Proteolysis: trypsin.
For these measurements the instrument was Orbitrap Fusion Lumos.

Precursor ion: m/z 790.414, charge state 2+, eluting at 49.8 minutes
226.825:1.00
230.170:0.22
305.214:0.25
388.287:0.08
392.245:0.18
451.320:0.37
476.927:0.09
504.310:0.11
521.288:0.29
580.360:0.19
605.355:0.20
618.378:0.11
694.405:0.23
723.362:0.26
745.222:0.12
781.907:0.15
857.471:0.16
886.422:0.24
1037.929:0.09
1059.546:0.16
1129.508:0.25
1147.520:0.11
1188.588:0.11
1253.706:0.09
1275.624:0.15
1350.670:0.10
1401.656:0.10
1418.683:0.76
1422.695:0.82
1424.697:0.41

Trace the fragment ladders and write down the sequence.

In neutral form, the 2+ precursor at m/z 790.414 has a mass of 1578.813 Da.

y series from the C-terminal end, starting value H2O + H+ (19.018):
y1 451.320: +432.302 = K(+304.21)
y2 580.360: +129.040 = E
y3 694.405: +114.045 = N
y4 857.471: +163.066 = Y
y? 1059.546: +202.075 = a gap consistent with A + M, or C + V, or D + S
y? 1188.588: +129.042 = E
Step from the final y ion to the whole peptide (MH+): 391.23 = S with the terminal +304.21

From the N-terminus, the b series, with one proton (1.007) as its origin:
b1 392.245: +391.238 = S with the terminal +304.21
b2 521.288: +129.043 = E
b? 723.362: +202.074 = a gap consistent with A + M, or C + V, or D + S
b? 886.422: +163.060 = Y
b? 1129.508: +243.086 = a gap consistent with D + Q, or E + N, or G + W
Between the last b ion and the whole peptide (MH+ - H2O): 432.30 = K(+304.21)

Together the steps give [+304.2071]-SE{202.074}YNEK[+304.2071], with each open stretch written as its mass.

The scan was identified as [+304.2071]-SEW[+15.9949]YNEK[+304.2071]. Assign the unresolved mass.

202.074 Da is W[+15.9949], whose residues add up to 202.074.
Calculated mass 1578.818 Da; observed 1578.813 Da.

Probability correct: 0.90
Assignments:
intact tag: 305.214
b1: 392.245
y1: 451.320
b2: 521.288
y2: 580.360
y3: 694.405
b3: 723.362
precursor-NH3++: 781.907
y4: 857.471
b4: 886.422
y5: 1059.546
b6: 1129.508
y6: 1188.588